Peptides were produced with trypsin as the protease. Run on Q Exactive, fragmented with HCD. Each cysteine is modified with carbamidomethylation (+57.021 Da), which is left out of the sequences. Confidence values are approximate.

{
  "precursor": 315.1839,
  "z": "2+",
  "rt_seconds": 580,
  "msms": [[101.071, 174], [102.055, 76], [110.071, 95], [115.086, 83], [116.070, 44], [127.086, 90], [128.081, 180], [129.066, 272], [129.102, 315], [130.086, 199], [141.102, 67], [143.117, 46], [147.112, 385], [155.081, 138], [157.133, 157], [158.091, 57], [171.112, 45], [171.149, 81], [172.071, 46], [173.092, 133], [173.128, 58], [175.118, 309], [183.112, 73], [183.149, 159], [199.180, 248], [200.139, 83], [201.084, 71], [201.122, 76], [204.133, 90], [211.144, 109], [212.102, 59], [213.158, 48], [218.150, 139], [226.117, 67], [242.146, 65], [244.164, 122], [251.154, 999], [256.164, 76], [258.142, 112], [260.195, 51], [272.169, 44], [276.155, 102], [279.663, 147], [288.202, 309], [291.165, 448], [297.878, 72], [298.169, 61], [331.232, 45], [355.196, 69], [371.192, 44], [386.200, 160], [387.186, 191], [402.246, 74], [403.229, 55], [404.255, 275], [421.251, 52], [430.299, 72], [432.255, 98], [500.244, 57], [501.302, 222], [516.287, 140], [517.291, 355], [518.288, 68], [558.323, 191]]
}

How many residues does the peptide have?
7 residues.

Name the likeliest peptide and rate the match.
AGPLSGK
Probability correct: 98%

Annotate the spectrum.
- 101.071: a2
- 129.066: b2
- 129.102: y1-H2O
- 130.086: y1-NH3
- 147.112: y1
- 204.133: y2
- 226.117: b3
- 242.146: y5-H2O 2+
- 251.154: y5 2+
- 258.142: int LSG
- 279.663: y6 2+
- 291.165: y3
- 355.196: int GPLS
- 501.302: y5
- 558.323: y6

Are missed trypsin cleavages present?
No missed sites.

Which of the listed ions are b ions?
b2 and b3.